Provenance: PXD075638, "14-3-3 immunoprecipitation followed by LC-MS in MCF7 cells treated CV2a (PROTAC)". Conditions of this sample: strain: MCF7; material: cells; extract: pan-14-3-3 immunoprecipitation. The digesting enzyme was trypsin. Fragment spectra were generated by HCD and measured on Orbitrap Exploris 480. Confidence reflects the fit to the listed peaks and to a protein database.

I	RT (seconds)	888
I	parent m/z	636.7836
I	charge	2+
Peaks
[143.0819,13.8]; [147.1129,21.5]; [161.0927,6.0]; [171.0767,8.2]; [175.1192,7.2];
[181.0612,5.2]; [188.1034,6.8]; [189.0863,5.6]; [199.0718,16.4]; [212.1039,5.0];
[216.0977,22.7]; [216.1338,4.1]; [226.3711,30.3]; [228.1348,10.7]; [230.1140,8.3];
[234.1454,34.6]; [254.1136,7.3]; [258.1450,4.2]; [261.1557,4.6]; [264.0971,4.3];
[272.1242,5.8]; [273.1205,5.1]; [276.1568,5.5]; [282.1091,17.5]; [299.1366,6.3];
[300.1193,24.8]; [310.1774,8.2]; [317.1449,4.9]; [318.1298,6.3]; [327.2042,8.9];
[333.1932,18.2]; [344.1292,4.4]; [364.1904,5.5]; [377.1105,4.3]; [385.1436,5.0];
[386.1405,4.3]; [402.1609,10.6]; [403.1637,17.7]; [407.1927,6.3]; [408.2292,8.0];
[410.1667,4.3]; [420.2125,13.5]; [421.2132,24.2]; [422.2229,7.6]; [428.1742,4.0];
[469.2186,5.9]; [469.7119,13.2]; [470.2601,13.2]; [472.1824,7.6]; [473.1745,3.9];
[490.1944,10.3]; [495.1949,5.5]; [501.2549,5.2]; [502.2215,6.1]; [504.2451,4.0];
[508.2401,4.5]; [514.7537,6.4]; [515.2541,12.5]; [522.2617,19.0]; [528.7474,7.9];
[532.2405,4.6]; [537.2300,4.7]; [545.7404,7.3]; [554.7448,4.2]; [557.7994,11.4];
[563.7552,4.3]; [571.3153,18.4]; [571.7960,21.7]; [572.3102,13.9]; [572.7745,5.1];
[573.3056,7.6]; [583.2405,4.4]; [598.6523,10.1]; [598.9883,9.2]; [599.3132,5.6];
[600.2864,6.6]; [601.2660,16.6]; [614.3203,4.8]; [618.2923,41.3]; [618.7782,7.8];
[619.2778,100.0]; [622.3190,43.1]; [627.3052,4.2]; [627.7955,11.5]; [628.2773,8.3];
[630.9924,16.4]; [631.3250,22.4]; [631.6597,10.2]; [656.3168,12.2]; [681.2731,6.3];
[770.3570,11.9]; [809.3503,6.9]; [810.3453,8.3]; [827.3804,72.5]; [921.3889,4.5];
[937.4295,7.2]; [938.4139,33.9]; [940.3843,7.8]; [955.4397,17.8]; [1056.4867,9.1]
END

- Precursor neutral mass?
  In daltons, 1271.553, from (m/z − 1.00728) × 2.

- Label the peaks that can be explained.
  147.1129  y1+
189.0863  a2+
199.0718  b2-H2O+
299.1366  int(STQ-H2O)
300.1193  b3-H2O+
317.1449  int(STQ)
318.1298  b3+
333.1932  y2+
428.1742  b4-H2O+
469.2186  y8-H2O++
469.7119  y8-NH3++
528.7474  y9++
563.7552  y10-NH3++
628.2773  parent-NH3++
656.3168  y5+
770.3570  y6+
827.3804  y7+
937.4295  y8-H2O+
938.4139  y8-NH3+
940.3843  b9+
955.4397  y8+
1056.4867  y9+

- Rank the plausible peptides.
  (+42.01)-SSTQGNGEHWK - 99%

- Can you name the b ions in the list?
  b3 and b9.

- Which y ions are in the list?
  y1, y2, y5, y6, y7, y8 and y9.